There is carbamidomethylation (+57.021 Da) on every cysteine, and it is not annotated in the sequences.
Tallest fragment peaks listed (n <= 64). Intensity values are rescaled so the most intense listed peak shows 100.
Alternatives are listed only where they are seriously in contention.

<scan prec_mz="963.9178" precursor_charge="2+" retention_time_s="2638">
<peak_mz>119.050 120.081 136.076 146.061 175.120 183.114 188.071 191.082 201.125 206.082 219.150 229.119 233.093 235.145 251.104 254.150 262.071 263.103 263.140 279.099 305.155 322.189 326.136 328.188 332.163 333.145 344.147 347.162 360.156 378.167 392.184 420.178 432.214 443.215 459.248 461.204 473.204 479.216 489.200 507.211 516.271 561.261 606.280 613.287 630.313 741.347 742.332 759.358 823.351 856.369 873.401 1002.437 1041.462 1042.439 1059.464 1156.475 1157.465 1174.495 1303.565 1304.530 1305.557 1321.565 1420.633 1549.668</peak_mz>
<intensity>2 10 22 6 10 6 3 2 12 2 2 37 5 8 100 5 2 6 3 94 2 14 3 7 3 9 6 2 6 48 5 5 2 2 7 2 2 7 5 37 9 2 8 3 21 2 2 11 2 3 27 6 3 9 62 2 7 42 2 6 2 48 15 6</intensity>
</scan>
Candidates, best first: {"DYVEVFDGENENGHFR": "firm, 99%"}
Molecular formula: C84H115N23O30
Calculated monoisotopic mass: 1925.8180 Da
Precursor mass error: +1.6 ppm
Share of listed intensity explained: 90%
Source protein: Neuropilin-1 (NRP1, O14786)
Protein positions: 85-100
Observed mass: 1925.821 Da
Peak assignments: 251.104 [a2]; 279.099 [b2]; 1059.464 [y9]; 1321.565 [y11]; 378.167 [b3]; 1174.495 [y10]; 229.119 [VE internal]; 507.211 [b4]; 873.401 [y7]; 136.076 [imm. Y]; 630.313 [y5]; 1420.633 [y12]; 322.189 [y2]; 201.125 [VE-CO internal]; 759.358 [y6]; 120.081 [imm. F]; 175.120 [y1]; 1042.439 [y9-NH3]; 516.271 [y4]; 606.280 [b5]; 235.145 [YV-CO internal]; 1157.465 [y10-NH3]; 328.188 [VEV internal]; 459.248 [y3]; 479.216 [a4]; 360.156 [b3-H2O]; 263.103 [FD internal]; 1002.437 [y8]; 1549.668 [y13]; 1304.530 [y11-NH3]; 489.200 [b4-H2O]; 392.184 [YVE internal]; 1041.462 [y9-H2O]; 263.140 [YV internal]; 613.287 [y5-NH3]; 856.369 [y7-NH3]; 741.347 [y6-H2O]; 1156.475 [y10-H2O]; 742.332 [y6-NH3]

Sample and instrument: Origin (species): Homo sapiens. Acquired with HCD fragmentation.